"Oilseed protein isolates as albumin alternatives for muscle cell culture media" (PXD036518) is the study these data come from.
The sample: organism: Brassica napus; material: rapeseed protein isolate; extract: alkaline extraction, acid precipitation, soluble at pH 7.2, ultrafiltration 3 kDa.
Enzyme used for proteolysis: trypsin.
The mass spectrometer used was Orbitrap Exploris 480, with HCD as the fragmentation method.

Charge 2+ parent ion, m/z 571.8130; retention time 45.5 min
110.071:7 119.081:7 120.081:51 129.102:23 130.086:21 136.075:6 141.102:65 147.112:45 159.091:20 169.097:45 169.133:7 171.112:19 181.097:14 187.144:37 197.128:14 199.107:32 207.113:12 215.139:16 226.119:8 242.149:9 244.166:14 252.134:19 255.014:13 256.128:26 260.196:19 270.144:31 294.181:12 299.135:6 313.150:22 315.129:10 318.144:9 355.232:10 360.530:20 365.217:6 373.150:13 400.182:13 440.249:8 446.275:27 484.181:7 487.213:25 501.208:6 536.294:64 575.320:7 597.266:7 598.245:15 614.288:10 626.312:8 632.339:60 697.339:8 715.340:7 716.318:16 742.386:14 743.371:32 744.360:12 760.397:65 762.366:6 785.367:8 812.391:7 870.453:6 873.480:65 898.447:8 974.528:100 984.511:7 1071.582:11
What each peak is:
- 147.112: y1+
- 260.196: y2+
- 446.275: y3+
- 575.320: y4+
- 632.339: y5+
- 760.397: y6+
- 873.480: y7+
- 974.528: y8+
- 1071.582: y9+
- 536.294: y9++
- 169.097: b2+
- 270.144: b3+
- 129.102: y1-H2O+
- 130.086: y1-NH3+
- 742.386: y6-H2O+
- 743.371: y6-NH3+
- 252.134: b3-H2O+
- 365.217: b4-H2O+
- 141.102: a2+
- 242.149: a3+
- 171.112: int(PT-CO)
- 181.097: int(PT-H2O)
- 187.144: int(TL-CO)
- 197.128: int(TL-H2O)
- 199.107: int(PT)
- 215.139: int(TL)
- 315.129: int(QGE)
- 373.150: int(GEW)
- 440.249: int(PTLQ)
- 501.208: int(QGEW)
- 626.312: int(PTLQGE)
- 159.091: W immonium
Rank 1: APTLQGEWIK (almost certain)
Mods: none; Theoretical neutral mass: 1141.6132 Da; Mass error: -1.5 ppm; Matched intensity: 70%; Backbone bonds with an ion: 9 of 9; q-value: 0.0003; Order not shown by the fragments: none